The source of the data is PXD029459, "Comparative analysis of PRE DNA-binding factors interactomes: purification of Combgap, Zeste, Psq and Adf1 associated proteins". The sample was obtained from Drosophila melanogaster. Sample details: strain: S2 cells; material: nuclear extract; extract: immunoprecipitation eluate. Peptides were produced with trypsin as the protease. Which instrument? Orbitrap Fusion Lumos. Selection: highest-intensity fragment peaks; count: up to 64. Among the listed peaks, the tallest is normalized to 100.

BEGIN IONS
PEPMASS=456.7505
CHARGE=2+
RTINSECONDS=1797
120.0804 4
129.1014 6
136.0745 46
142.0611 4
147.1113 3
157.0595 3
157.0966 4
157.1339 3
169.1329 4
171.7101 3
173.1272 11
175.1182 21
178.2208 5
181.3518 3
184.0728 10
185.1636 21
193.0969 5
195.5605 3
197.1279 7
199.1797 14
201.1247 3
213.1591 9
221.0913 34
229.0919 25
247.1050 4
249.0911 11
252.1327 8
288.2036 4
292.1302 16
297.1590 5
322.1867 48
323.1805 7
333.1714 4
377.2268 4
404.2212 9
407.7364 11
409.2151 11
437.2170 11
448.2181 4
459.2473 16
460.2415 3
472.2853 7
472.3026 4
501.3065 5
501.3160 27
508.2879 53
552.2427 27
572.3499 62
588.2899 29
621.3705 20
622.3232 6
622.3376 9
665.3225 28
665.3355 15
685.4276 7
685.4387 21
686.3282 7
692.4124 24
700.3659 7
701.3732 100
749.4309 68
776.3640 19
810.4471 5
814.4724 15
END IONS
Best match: YGAIVAYR, probability 99%
Molecular formula: C43H65N11O11; Precursor mass error: -0.1 ppm; Intensity explained: 30%; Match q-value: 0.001; From protein: Elongation factor Ts, mitochondrial (mEFTs, Q9VJC7); Position in protein: 215-222; Organism: Drosophila melanogaster; Residues whose order the peaks leave open: A6-Y7
Peak assignments:
mz,ion
749.4309,y7+
508.2879,y4+
136.0745,immonium Y
221.0913,b2+
692.4124,y6+
175.1182,y1+
621.3705,y5+
292.1302,b3+
409.2151,y3+
193.0969,a2+